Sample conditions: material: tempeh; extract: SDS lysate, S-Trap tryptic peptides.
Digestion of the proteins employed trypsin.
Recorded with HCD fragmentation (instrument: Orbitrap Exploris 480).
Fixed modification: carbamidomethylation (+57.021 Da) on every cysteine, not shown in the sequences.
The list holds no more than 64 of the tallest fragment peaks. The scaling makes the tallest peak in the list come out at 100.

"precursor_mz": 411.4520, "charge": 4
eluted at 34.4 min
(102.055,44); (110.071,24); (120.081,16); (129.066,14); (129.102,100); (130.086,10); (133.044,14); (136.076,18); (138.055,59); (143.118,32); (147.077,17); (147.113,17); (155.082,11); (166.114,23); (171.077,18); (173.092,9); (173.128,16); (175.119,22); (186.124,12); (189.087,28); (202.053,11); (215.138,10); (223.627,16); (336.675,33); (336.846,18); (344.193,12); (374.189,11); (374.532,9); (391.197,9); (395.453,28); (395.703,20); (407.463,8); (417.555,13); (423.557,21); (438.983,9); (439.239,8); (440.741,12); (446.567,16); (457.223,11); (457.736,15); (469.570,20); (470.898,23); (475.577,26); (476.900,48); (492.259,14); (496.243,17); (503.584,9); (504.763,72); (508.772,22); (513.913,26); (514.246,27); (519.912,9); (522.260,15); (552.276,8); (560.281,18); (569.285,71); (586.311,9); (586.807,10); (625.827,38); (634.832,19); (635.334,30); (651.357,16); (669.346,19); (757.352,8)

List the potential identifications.
1. AM[Oxidation]SSIEGAKERYER | high

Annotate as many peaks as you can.
imm E at 102.055; imm Y at 136.076; b2-CH4SO at 155.082; y1 at 175.119; y8 3+ at 336.846; precursor-CH4SO 4+ at 395.453; precursor-CH4SO 4+ isotope at 395.703; y10 3+ at 417.555; y6 2+ at 440.741; y11 3+ at 446.567; y12 3+ at 475.577; y8 2+ at 504.763; y9-H2O 2+ at 560.281; y9 2+ at 569.285; y10 2+ at 625.827; y11 2+ at 669.346

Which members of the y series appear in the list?
y1, y6, y8, y9, y10, y11 and y12.

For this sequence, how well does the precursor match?
From the calculated m/z, 411.4518, an error of +0.5 ppm follows.

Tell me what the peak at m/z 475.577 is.
m/z 475.577 = y12 3+; the last 12 residues (SSIEGAKERYER), charge 3+.